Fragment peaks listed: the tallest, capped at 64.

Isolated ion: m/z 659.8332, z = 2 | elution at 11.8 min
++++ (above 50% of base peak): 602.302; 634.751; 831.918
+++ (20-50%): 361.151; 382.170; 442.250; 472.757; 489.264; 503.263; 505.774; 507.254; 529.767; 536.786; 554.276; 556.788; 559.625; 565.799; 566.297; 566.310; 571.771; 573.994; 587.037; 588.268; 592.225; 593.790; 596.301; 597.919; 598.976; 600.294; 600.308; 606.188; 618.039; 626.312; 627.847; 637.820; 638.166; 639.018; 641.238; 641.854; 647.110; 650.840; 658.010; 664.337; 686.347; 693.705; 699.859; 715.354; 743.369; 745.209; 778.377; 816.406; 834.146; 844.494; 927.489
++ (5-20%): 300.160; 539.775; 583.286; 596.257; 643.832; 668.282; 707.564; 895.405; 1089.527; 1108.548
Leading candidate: TSWKTMRQSPP (firm, 98%)
PTMs: none; Formula: C57H91N17O17S; Precursor mass error: +1.4 ppm; Explained intensity: 24%; Species: Mus musculus; Observed mass: 1317.652 Da; Order not shown by the fragments: T1-S2, M6-Q8, S9-P10
Identified fragments:
- 602.302: b10++
- 816.406: y7
- 566.310: y5-H2O
- 593.790: b10-NH3++
- 503.263: b4
- 715.354: y6
- 927.489: y8-NH3
- 650.840: precursor-H2O++
- 472.757: y8++
- 565.799: y9++
- 556.788: y9-H2O++
- 600.308: y10-H2O++
- 1089.527: b9-NH3
- 300.160: y3

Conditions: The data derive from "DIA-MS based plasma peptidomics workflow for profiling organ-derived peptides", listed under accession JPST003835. Material from Mus musculus was analysed. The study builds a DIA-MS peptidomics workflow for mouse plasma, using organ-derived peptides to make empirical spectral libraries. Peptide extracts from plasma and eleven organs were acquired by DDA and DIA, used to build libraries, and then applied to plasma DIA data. The sample: material: liver; extract: endogenous peptide extract. Enzyme: none (no digestion step). The measurements were made on timsTOF HT.